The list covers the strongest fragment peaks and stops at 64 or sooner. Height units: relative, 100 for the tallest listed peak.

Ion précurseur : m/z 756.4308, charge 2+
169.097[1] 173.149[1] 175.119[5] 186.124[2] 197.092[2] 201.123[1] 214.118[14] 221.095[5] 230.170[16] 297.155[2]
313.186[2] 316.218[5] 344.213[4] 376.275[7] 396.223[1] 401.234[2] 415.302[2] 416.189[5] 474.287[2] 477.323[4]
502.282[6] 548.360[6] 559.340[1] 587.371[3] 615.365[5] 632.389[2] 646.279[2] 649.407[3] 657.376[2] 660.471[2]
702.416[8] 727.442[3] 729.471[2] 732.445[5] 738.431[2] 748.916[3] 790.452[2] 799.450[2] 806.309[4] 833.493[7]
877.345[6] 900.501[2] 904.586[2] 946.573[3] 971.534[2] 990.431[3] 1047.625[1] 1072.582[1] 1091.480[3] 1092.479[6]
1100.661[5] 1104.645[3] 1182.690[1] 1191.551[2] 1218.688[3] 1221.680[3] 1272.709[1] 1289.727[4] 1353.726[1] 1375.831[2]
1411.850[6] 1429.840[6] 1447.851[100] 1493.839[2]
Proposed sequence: (+229.16)-NGTITM(+15.99)TATK(+229.16)
Assignment confidence: fairly high, 90%
Mods: a TMT 6/10/11-plex tag on the N-terminus, oxidation on M6 and a TMT 6/10/11-plex tag on K10; Chemical formula: C58[13C]8H116N14[15N]2O21S; Bond coverage: 8 of 9; Organism: Staphylococcus aureus; Observed mass: 1510.847 Da; Residues whose order the peaks leave open: T5-M6
Ion assignments: 376.275 -> y1; 477.323 -> y2; 548.360 -> y3; 649.407 -> y4; 344.213 -> b1; 401.234 -> b2; 502.282 -> b3; 615.365 -> b4; 732.445 -> y5-CH4SO; 833.493 -> y6-CH4SO; 946.573 -> y7-CH4SO; 1047.625 -> y8-CH4SO; 1104.645 -> y9-CH4SO; 799.450 -> b6-CH4SO; 900.501 -> b7-CH4SO; 971.534 -> b8-CH4SO; 1072.582 -> b9-CH4SO; 316.218 -> a1; 474.287 -> a3; 587.371 -> a4; 230.170 -> cleaved tag

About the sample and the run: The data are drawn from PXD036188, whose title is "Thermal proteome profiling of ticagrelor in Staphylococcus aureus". Source species: Staphylococcus aureus. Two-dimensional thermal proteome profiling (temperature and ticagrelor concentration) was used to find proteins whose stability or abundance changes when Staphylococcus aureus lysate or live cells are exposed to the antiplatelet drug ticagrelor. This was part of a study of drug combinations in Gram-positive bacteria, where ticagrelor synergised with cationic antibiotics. Sample conditions: tmt mix: ticagrelor doses and temperatures (2D thermal proteome profiling). Protein digestion was performed with trypsin. Recorded on Q Exactive.